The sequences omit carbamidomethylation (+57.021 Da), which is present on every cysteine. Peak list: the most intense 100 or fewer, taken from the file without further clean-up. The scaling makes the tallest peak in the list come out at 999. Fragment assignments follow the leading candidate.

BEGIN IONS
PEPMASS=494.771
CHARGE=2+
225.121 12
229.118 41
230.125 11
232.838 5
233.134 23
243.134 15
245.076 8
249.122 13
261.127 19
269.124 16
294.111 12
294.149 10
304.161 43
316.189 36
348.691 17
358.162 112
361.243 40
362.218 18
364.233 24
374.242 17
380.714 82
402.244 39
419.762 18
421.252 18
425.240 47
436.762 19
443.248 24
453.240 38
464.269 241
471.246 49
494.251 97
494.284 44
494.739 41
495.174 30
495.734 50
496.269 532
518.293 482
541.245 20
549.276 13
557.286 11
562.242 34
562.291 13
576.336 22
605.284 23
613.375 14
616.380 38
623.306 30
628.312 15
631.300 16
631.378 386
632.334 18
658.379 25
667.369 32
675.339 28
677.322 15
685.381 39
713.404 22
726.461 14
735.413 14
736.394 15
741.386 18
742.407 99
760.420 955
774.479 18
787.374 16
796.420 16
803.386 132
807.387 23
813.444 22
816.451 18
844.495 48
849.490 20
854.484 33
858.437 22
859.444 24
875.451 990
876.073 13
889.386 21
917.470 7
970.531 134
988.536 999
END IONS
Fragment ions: y2 304.161, y3 518.293, y4 631.378, y4++ 316.189, y5 760.420, y5++ 380.714, y6 875.451, b2 229.118, b3 358.162, b4 471.246, b5 685.381, y4-H2O 613.375, y5-H2O 742.407, b4-H2O 453.240, b5-H2O 667.369, a4 443.248, precursor 988.536, int. EL 243.134, int. DE 245.076
Possible identities:
1. LDELK[hydroxyisobutyryl]ER [90%]
PTMs: hydroxyisobutyrylation on K5 | Chemical formula: C42H73N11O16 | Explained intensity: 65% | Bonds covered: 5 of 6 | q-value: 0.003 | Order not fixed by the main ion series: E6-R7

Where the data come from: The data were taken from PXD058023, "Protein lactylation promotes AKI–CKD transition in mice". Sample species: Mus musculus. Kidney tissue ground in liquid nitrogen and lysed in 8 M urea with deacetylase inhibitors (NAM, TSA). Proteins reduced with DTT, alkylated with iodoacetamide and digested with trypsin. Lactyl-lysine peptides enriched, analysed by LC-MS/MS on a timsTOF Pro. Sample details: material: kidney. Protein digestion was performed with trypsin. These spectra were measured on timsTOF Pro. Processing: isotope clusters collapsed and converted to charge 1; other peaks left as measured.